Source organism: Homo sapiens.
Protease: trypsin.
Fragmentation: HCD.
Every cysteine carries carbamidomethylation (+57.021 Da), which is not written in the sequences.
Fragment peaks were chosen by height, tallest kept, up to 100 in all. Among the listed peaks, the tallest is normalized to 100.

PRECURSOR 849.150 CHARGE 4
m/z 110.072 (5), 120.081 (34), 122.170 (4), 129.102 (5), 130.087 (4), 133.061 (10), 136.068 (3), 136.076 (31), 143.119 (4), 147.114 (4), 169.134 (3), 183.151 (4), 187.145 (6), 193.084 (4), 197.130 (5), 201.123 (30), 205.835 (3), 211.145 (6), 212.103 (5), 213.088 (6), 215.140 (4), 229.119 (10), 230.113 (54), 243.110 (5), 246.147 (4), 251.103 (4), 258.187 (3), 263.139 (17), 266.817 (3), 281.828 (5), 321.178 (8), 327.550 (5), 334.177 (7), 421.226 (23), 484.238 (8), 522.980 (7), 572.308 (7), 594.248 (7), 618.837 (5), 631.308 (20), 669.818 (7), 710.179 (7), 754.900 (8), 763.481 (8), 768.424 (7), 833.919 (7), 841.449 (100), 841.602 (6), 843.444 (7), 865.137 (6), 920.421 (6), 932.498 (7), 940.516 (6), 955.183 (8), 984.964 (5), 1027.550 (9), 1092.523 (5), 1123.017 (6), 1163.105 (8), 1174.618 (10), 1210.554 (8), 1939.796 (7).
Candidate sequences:
  DLTSLGHNENQQGSFSSQGGSSFSVPIFYSSK with an M+1 precursor, 80%
Observed mass: 3392.571 Da (M+1 peak)
Fragment ions:
y7 841.449
imm. F 120.081
imm. Y 136.076
a2 201.123
y7(2+) 421.226
y5 631.308
b2 229.119
y10 1174.618
y9 1027.550
y3 321.178
y4 484.238
internal FSV 334.177
internal LT-28 187.145
internal PI 211.145
y8 940.516
y1-18 129.102
y21(2+) 1092.523
internal VP 197.130
internal NQ 243.110
imm. H 110.072
y1-17 130.087
y1 147.114
internal YS 251.103
internal LT 215.140
internal PI-28 183.151
internal VP-28 169.134